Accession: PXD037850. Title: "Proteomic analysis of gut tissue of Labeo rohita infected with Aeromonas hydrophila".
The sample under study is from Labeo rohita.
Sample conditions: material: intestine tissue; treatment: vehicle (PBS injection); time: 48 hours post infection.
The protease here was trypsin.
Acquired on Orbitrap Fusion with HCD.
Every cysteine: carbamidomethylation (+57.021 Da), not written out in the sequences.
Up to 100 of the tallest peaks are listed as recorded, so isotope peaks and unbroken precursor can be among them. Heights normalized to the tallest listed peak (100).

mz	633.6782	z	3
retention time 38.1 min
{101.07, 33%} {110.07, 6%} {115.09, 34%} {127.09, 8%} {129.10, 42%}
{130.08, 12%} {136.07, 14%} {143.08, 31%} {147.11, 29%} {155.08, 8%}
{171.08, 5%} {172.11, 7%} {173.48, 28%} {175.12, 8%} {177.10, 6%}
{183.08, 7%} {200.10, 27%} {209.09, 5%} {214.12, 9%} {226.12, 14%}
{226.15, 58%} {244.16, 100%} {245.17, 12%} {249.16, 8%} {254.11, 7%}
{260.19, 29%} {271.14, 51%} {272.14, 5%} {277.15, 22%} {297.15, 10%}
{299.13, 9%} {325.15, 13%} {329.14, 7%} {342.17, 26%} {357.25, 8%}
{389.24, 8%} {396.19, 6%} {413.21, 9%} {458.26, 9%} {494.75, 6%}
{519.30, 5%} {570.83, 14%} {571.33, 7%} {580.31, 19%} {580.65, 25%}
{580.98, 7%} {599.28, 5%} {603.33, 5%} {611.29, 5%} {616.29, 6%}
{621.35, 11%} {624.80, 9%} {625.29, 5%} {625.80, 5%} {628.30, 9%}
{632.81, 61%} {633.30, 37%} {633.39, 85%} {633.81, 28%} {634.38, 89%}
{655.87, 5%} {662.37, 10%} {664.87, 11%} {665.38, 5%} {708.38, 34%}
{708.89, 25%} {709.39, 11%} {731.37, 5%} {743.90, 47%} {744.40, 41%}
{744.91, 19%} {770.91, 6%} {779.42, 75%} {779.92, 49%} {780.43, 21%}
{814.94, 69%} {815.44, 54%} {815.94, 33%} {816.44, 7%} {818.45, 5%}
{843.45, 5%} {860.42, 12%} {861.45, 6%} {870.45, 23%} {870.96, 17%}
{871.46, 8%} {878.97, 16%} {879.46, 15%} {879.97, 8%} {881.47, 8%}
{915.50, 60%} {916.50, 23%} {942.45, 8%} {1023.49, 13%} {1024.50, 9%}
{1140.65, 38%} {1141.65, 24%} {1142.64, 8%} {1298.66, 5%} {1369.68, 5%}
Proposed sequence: AAQAAASSTPKPGVSSVEIK (very strong)
Modifications: none; Elemental formula: C81H139N23O29; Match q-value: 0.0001; Order taken from the database: P10-K11, G13-V14, S15-V17
Assignments: 147.11 = y1, 260.19 = y2, 389.24 = y3, 662.37 = y6, 818.45 = y8, 915.50 = y9, 458.26 = y9++, 1140.65 = y11, 570.83 = y11++, 621.35 = y12++, 664.87 = y13++, 708.38 = y14++, 743.90 = y15++, 779.42 = y16++, 814.94 = y17++, 878.97 = y18++, 143.08 = b2, 271.14 = b3, 342.17 = b4, 413.21 = b5, 129.10 = y1-H2O, 130.08 = y1-NH3, 770.91 = y16-NH3++, 870.45 = y18-NH3++, 254.11 = b3-NH3, 325.15 = b4-NH3, 396.19 = b5-NH3, 115.09 = a2, 127.09 = int. PG-CO, 155.08 = int. PG, 172.11 = int. AQ-CO, 200.10 = int. AQ, 214.12 = int. AAA, 226.15 = int. PK, 101.07 = imm(Q), 272.14 = b3 13C, 708.89 = y14++ 13C, 709.39 = y14++ 13C2, 744.40 = y15++ 13C, 744.91 = y15++ 13C2, 779.92 = y16++ 13C, 780.43 = y16++ 13C2, 815.44 = y17++ 13C, 815.94 = y17++ 13C2, 816.44 = y17++ 13C3, 870.96 = y18-NH3++ 13C, 871.46 = y18-NH3++ 13C2, 879.46 = y18++ 13C, 879.97 = y18++ 13C2, 916.50 = y9 13C, 1141.65 = y11 13C